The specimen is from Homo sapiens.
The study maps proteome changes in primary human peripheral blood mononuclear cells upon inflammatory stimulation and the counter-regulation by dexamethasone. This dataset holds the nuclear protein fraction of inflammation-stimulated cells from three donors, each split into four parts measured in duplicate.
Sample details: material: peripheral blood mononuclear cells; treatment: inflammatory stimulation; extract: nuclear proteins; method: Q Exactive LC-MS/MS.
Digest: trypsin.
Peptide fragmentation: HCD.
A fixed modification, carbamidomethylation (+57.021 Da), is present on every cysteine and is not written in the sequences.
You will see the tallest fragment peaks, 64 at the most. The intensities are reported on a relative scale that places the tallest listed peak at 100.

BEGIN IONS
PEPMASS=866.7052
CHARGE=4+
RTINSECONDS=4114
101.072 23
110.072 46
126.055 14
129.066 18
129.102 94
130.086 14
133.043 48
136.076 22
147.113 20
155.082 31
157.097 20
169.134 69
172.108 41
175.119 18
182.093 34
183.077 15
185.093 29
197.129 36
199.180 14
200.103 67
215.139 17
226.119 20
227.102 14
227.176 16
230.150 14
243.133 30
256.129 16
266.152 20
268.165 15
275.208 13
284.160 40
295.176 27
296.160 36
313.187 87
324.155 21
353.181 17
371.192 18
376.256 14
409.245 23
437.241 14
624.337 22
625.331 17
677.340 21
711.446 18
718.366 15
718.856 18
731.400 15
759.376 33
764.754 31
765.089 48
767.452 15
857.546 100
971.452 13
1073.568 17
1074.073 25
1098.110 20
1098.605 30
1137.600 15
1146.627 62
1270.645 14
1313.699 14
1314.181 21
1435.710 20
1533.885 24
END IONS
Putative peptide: QAILESPVSSCPPELANHPDAQHKPGTILTKK, probability 0.90
Modified residues: only the fixed ones | Calculated monoisotopic mass: 3462.7929 Da | Precursor mass error: -0.4 ppm | Matched intensity: 78% | Precursor neutral mass: 3462.792 Da | Order taken from the database: Q1-A2, L4-C11, P13-H18, P19-K24, P25-L29
Matched peaks:
y8: 857.546
y1-H2O: 129.102
b3: 313.187
int PV-CO: 169.134
b2: 200.103
y21++: 1146.627
y21+++ M+1: 765.089
imm. C(cam): 133.043
imm. H: 110.072
a2: 172.108
int SPV: 284.160
int PV: 197.129
b3-NH3: 296.160
b2-H2O: 182.093
int PG: 155.082
y21+++: 764.754
int LE: 243.133
y20++ M+1: 1098.605
int SP: 185.093
b3-H2O: 295.176
y14: 1533.885
b4-NH3: 409.245
a1: 101.072
b6-H2O: 624.337
int PDAQHK: 677.340
int PPE: 324.155
int SPV-H2O: 266.152
y1: 147.113
y20++: 1098.110
int SP-CO: 157.097
int SPVS: 371.192
int TI: 215.139
int IL: 227.176
int PGT: 256.129
b2-NH3: 183.077
int IL-CO: 199.180
int TK: 230.150
y3: 376.256
int PPEL: 437.241
y1-NH3: 130.086
int PE: 227.102
y2: 275.208